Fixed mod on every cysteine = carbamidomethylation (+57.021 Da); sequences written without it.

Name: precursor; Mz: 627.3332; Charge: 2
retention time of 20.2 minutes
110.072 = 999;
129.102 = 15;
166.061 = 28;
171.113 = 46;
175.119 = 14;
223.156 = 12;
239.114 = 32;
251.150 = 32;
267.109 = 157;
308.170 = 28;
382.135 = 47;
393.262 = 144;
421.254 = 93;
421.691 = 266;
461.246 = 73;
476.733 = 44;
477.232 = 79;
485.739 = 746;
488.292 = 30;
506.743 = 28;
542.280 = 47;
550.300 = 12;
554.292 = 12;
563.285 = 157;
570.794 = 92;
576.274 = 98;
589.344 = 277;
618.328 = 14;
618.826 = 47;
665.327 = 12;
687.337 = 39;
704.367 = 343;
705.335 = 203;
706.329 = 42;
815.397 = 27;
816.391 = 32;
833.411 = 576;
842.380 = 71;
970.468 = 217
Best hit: LGIHEDTANRK
Confidence: firm, 99%
Share of listed intensity explained: 81%
Backbone bonds with an ion: 8 of 10
Source protein: Heat shock protein 83-1 (LMXM_32_0312, E9B3L2)
Organism: Leishmania mexicana
Precursor neutral mass: 1252.652 Da
Fragment annotation: 488.292 y4 | 589.344 y5 | 704.367 y6 | 833.411 y7 | 970.468 y8 | 485.739 y8^2 | 542.280 y9^2 | 570.794 y10^2 | 171.113 b2 | 421.254 b4 | 550.300 b5 | 665.327 b6 | 554.292 b10^2 | 129.102 y1-H2O | 687.337 y6-NH3 | 815.397 y7-H2O | 816.391 y7-NH3 | 476.733 y8-H2O^2 | 477.232 y8-NH3^2 | 393.262 a4 | 618.328 precursor-H2O^2 | 618.826 precursor-NH3^2 | 223.156 int IH-CO | 239.114 int HE-CO | 251.150 int IH | 267.109 int HE | 308.170 int GIH | 382.135 int HED | 110.072 Imm-H

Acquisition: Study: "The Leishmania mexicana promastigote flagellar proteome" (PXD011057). organism=Leishmania mexicana MHOM/GT/2001/U1103. The study defines the protein composition of the Leishmania mexicana promastigote flagellum. Promastigotes were deflagellated by calcium shock and mechanical shearing; isolated flagella and deflagellated cell bodies were each split into detergent-soluble and detergent-insoluble fractions, and the four fractions were compared by label-free spectral index quantitation (SINQ) to find proteins enriched in each. Enzyme: trypsin. MS instrument: Q Exactive.